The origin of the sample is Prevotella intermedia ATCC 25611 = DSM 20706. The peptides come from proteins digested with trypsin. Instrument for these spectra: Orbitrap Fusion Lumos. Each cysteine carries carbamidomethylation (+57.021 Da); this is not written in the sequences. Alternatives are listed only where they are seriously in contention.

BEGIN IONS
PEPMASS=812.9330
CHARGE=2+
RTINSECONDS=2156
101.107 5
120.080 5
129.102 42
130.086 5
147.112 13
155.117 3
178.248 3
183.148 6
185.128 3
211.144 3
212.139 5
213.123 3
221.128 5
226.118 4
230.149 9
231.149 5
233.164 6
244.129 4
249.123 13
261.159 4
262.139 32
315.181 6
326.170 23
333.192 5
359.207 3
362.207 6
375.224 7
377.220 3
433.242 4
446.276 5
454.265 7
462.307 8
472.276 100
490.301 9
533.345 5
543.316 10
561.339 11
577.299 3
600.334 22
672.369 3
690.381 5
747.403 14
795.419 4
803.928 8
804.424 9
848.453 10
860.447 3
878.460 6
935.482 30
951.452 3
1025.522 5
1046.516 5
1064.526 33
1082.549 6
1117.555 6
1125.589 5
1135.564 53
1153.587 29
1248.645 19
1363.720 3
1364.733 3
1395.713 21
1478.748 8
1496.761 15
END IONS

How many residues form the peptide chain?
Its length is 15 residues.

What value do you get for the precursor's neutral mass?
1623.851 Da, obtained as 2 × (m/z − 1.00728).

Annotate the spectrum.
101.107 [a1] | 120.080 [immonium F] | 129.102 [y1-H2O] | 130.086 [y1-NH3] | 147.112 [y1] | 183.148 [int PL-CO] | 185.128 [int LA] | 211.144 [int PL] | 212.139 [b2-H2O] | 213.123 [b2-NH3] | 221.128 [int TF-CO] | 226.118 [int GAP] | 230.149 [b2] | 233.164 [int FL-CO] | 244.129 [y2-H2O] | 249.123 [int TF] | 261.159 [int FL] | 262.139 [y2] | 326.170 [int PLD] | 359.207 [b3-H2O] | 362.207 [int TFL] | 375.224 [y3] | 377.220 [b3] | 433.242 [int TFLA] | 454.265 [y4-H2O] | 462.307 [a4] | 472.276 [y4] | 490.301 [b4] | 533.345 [a5] | 543.316 [y5] | 561.339 [b5] | 577.299 [b11^2] | 600.334 [y6] | 672.369 [b6-H2O] | 690.381 [b6] | 747.403 [y7] | 803.928 [prec-H2O^2] | 804.424 [prec-NH3^2] | 848.453 [y8] | 860.447 [b8-H2O] | 878.460 [b8] | 935.482 [y9] | 1025.522 [b9] | 1046.516 [y10-H2O] | 1064.526 [y10] | 1082.549 [b10] | 1117.555 [y11-H2O] | 1125.589 [a11] | 1135.564 [y11] | 1153.587 [b11] | 1248.645 [y12] | 1363.720 [b13] | 1364.733 [b13 13C] | 1395.713 [y13] | 1478.748 [b14] | 1496.761 [y14]

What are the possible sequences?
#1 KTFLAESTFGAPLDK (prob. 99%)

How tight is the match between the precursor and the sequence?
Against the calculated m/z of 812.9327, the error is +0.4 ppm.

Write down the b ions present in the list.
b2, b3, b4, b5, b6, b8, b9, b10, b11, b13 and b14.

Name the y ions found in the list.
y1, y2, y3, y4, y5, y6, y7, y8, y9, y10, y11, y12, y13 and y14.